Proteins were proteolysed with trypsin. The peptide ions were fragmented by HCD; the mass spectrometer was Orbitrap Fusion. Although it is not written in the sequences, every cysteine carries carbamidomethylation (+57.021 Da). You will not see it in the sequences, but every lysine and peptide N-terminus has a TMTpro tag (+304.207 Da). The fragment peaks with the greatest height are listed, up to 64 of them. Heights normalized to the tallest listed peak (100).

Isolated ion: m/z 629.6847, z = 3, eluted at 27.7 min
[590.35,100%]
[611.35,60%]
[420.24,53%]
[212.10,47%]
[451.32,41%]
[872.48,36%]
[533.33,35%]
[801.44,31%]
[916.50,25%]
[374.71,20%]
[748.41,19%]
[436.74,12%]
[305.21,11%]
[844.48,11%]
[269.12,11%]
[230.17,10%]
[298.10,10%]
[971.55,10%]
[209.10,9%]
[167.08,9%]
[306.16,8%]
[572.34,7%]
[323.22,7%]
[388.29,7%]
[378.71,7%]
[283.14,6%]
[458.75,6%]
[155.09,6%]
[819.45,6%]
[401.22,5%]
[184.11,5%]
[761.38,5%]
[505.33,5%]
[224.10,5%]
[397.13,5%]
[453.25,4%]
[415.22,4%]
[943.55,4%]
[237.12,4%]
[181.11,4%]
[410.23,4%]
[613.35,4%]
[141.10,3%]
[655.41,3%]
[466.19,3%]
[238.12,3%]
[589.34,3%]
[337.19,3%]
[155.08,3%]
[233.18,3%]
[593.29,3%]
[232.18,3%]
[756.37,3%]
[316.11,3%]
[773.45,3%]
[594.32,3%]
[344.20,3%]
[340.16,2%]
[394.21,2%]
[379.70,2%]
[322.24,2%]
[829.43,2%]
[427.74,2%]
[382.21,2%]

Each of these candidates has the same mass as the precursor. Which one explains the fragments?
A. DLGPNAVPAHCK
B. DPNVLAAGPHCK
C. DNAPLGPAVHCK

Answer: A
The b and y ions that match come to 14 for A, 5 for B and 6 for C.

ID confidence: high, 99%
What each peak is: 155.08: int. GP; 181.11: int. AH-CO; 184.11: int. PN-CO; 209.10: int. AH; 212.10: int. PN; 269.12: int. GPN; 283.14: int. PNA; 298.10: int. HC; 305.21: tag ion; 306.16: int. PAH; 340.16: int. GPNA; 374.71: y3++; 382.21: int. LGPN; 410.23: y4++; 420.24: b1+; 451.32: y1+; 458.75: y5++; 466.19: int. PAHC; 505.33: a2+; 533.33: b2+; 572.34: b3-H2O+; 590.35: b3+; 594.32: y2-NH3+; 611.35: y2+; 748.41: y3+; 773.45: a5+; 801.44: b5+; 819.45: y4+; 844.48: a6+; 872.48: b6+; 916.50: y5+; 943.55: a7+; 971.55: b7+